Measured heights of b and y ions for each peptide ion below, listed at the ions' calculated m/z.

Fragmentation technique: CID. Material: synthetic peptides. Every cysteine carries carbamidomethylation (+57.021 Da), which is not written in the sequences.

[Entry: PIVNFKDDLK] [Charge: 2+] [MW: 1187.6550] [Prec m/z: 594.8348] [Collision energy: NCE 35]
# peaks
- 211.144|15 (b2)
- 260.197|51 (y2)
- 310.213|6 (b3)
- 375.224|9 (y3)
- 424.255|5 (b4)
- 440.232|1 (y7^2+)
- 490.251|34 (y4)
- 521.782|3 (b9^2+)
- 546.308|7 (y9^2+)
- 571.324|7 (b5)
- 618.346|8 (y5)
- 699.419|4 (b6)
- 765.414|12 (y6)
- 814.446|11 (b7)
- 879.457|30 (y7)
- 929.473|100 (b8)
- 978.525|55 (y8)
- 1042.557|14 (b9)
- 1091.609|3 (y9)
$$$$

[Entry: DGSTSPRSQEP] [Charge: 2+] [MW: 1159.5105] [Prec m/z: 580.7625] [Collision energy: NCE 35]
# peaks
- 245.113|3 (y2)
- 260.088|5 (b3)
- 361.135|4 (b4)
- 394.680|3 (b8^2+)
- 448.167|16 (b5)
- 451.222|13 (y8^2+)
- 458.710|2 (b9^2+)
- 460.204|4 (y4)
- 494.738|10 (y9^2+)
- 523.249|84 (y10^2+)
- 545.220|5 (b6)
- 616.305|2 (y5)
- 701.321|7 (b7)
- 713.358|76 (y6)
- 788.353|2 (b8)
- 800.390|38 (y7)
- 901.437|11 (y8)
- 916.412|25 (b9)
- 1045.491|100 (y10)
$$$$

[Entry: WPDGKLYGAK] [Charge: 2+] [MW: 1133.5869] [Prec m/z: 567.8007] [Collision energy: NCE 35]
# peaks
- 218.150|2 (y2)
- 275.171|9 (y3)
- 276.163|4 (y5^2+)
- 284.139|9 (b2)
- 340.211|1 (y6^2+)
- 368.721|7 (y7^2+)
- 399.166|10 (b3)
- 426.235|50 (y8^2+)
- 430.719|5 (b7^2+)
- 438.235|16 (y4)
- 456.188|4 (b4)
- 459.229|3 (b8^2+)
- 474.761|100 (y9^2+)
- 494.748|7 (b9^2+)
- 551.319|35 (y5)
- 584.283|2 (b5)
- 679.414|4 (y6)
- 697.367|2 (b6)
- 736.435|24 (y7)
- 851.462|51 (y8)
- 860.430|7 (b7)
- 917.452|2 (b8)
- 948.515|49 (y9)
- 988.489|22 (b9)
$$$$

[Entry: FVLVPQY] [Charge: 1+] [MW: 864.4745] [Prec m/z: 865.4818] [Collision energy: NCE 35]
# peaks
- 360.228|2 (b3)
- 407.193|100 (y3)
- 459.297|4 (b4)
- 506.261|4 (y4)
- 619.345|2 (y5)
- 684.408|7 (b6)
$$$$

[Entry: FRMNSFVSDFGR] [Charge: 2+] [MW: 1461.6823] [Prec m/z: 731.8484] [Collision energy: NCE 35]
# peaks
- 304.177|3 (b2)
- 379.209|61 (y3)
- 494.236|2 (y4)
- 549.260|3 (b4)
- 581.268|7 (y5)
- 616.282|2 (b10^2+)
- 636.292|3 (b5)
- 658.314|3 (y11^2+)
- 680.336|7 (y6)
- 783.361|3 (b6)
- 827.405|5 (y7)
- 882.429|8 (b7)
- 914.437|6 (y8)
- 969.461|3 (b8)
- 1028.480|6 (y9)
- 1084.488|100 (b9)
- 1159.520|14 (y10)
- 1231.556|2 (b10)
- 1288.578|5 (b11)
$$$$

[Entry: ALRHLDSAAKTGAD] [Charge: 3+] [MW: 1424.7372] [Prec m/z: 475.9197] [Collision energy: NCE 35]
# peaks
- 185.128|4 (b2)
- 205.082|1 (y2)
- 239.648|4 (b4^2+)
- 262.103|2 (y3)
- 296.190|19 (b5^2+)
- 317.164|4 (y7^2+)
- 341.230|34 (b3)
- 353.703|100 (b6^2+)
- 360.680|5 (y8^2+)
- 363.151|5 (y4)
- 397.219|32 (b7^2+)
- 418.193|9 (y9^2+)
- 432.738|33 (b8^2+)
- 468.257|18 (b9^2+)
- 478.288|4 (b4)
- 491.246|11 (y5)
- 532.304|7 (b10^2+)
- 543.265|2 (y11^2+)
- 562.283|54 (y6)
- 582.828|10 (b11^2+)
- 591.373|9 (b5)
- 611.339|5 (b12^2+)
- 621.315|14 (y12^2+)
- 633.320|23 (y7)
- 646.857|33 (b13^2+)
- 677.857|3 (y13^2+)
- 706.399|8 (b6)
- 720.352|51 (y8)
- 793.432|2 (b7)
- 835.379|18 (y9)
- 864.469|2 (b8)
- 935.506|4 (b9)
$$$$